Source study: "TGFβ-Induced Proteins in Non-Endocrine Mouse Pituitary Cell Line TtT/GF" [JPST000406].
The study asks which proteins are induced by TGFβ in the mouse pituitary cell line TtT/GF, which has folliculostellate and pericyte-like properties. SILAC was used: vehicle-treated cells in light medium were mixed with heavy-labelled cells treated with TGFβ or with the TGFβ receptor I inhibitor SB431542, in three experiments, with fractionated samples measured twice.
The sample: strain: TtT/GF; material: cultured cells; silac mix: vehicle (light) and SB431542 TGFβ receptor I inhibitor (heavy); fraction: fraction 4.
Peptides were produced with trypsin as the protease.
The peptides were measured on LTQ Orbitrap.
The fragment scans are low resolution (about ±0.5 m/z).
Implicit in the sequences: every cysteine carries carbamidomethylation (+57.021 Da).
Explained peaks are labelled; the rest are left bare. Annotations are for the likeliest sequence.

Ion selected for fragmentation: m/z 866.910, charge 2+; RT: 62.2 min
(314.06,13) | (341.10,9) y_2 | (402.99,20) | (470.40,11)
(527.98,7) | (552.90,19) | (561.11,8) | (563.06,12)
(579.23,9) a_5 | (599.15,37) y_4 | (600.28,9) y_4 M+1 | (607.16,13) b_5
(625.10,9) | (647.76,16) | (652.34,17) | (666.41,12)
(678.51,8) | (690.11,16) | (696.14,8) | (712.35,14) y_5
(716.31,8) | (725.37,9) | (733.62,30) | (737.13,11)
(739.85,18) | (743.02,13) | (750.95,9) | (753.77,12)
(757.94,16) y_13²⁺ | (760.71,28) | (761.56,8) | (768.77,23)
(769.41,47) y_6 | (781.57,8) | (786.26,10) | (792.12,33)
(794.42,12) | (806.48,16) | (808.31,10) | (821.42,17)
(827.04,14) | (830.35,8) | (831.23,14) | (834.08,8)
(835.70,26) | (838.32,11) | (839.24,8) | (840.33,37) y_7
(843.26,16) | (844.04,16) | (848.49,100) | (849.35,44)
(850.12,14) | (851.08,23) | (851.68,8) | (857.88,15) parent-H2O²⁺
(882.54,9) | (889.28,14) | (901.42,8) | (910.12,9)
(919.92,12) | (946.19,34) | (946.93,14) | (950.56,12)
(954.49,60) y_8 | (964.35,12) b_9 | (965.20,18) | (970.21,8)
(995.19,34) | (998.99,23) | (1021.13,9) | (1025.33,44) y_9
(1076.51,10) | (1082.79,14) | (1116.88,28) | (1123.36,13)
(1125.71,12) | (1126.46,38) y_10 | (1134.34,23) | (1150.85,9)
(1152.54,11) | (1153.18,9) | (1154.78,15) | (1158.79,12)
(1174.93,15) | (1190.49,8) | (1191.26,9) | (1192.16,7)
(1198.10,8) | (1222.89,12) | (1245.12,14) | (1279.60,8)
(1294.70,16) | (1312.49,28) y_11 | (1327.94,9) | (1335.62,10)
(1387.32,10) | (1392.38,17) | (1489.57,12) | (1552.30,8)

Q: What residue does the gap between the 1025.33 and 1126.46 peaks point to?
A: Here the gap is 101.13, a match for threonine (T) with its residue mass of 101.05.

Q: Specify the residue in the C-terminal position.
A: Arginine (R).

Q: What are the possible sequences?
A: AFTTWTANAGIEECR(+6.02), probability 0.99

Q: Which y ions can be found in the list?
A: y2, y4, y5, y6, y7, y8, y9, y10, y11 and y13.